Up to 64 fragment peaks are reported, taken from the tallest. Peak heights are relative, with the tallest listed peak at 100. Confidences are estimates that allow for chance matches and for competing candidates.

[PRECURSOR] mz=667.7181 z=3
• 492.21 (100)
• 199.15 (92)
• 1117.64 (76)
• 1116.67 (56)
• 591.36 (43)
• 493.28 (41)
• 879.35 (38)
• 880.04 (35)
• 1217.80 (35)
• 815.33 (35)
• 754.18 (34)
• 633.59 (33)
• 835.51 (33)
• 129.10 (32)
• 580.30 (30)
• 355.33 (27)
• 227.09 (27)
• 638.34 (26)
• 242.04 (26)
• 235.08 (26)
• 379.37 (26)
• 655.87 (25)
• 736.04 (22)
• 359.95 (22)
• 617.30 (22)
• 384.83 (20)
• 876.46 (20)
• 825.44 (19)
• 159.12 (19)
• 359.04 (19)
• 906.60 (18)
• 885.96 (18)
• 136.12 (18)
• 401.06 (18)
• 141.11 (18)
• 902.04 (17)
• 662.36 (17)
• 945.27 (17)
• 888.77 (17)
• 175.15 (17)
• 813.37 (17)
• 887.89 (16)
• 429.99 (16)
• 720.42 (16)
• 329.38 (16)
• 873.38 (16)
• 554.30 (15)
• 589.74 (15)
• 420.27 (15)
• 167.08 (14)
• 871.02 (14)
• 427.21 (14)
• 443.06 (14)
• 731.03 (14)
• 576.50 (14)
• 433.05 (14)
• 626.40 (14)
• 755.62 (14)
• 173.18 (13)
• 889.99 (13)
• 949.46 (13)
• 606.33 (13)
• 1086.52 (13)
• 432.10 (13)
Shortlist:
1. LIQSTIKTPLADEVLFGR (99%)
PTMs: none
Formula: C91H153N23O27
Theoretical neutral mass: 2000.1306 Da
Matched intensity: 33%
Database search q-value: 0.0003
Protein: ATP-dependent Clp protease ATP-binding subunit ClpA (clpA, A0A1S1P5W2)
Protein's organism: Methylorubrum extorquens
Interpreted peaks: [(175.15, "y1"), (199.15, "a2"), (227.09, "b2"), (355.33, "b3"), (379.37, "y3"), (492.21, "y4 or b9^2"), (591.36, "y5"), (720.42, "y6"), (755.62, "b14^2"), (835.51, "y7"), (885.96, "b16^2"), (906.60, "y8"), (1116.67, "y10"), (1217.80, "y11")]

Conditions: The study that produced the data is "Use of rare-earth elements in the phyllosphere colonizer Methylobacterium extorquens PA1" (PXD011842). Sample source (organism): Methylorubrum extorquens PA1. The study examines how rare-earth elements such as La3+ regulate methanol dehydrogenases and other proteins in the phyllosphere bacterium Methylobacterium extorquens PA1. Proteomes of bacteria recovered from Arabidopsis thaliana leaves (in planta) were compared with those of bacteria grown on plates, and La3+-regulated proteins were identified in defined media. Experimental condition: strain: PA1; material: bacterial cells. The protein sample was treated with trypsin for digestion. Instrument: Orbitrap Fusion; fragmentation: HCD. Fragment m/z values are accurate only to about 0.5.